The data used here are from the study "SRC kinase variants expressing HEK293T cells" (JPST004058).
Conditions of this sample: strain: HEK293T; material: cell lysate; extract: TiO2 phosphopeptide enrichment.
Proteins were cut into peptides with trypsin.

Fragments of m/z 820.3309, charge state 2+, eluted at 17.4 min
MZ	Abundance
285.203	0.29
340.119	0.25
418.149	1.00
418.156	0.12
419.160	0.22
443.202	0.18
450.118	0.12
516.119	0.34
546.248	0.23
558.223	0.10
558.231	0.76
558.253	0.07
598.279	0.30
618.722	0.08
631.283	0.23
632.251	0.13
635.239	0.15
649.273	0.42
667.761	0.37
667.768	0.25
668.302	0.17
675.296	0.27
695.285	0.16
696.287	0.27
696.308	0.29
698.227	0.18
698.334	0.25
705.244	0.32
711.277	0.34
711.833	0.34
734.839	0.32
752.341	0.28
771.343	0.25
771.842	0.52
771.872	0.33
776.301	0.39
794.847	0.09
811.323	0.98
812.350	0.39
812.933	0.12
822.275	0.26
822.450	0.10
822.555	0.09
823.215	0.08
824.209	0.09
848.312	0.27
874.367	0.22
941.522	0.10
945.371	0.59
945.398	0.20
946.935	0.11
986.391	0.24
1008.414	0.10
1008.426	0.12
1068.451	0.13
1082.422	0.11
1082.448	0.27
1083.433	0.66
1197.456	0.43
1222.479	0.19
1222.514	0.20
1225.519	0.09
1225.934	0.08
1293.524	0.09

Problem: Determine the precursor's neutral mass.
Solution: The neutral mass is 1638.647 Da, from (m/z − 1.00728) × 2.

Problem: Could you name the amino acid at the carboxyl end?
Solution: Arginine, written R.

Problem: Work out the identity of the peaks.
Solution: y2+ = 418.15 | b4+ = 443.20 | b5+ = 558.23 | y4+ = 632.25 | y10++ = 667.76 | b6+ = 695.29 | y11++ = 711.28 | precursor-H3PO4++ = 771.34 | y12-NH3++ = 776.30 | precursor-H2O++ = 811.32 | y6+ = 848.31 | y7+ = 945.37 | b9+ = 1008.41 | y8+ = 1082.42 | y9+ = 1197.46 | b11+ = 1222.51

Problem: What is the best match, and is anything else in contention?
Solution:
1) AFSHDHPTDVDY[Phospho]R 0.99

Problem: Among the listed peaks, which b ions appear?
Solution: b4, b5, b6, b9 and b11.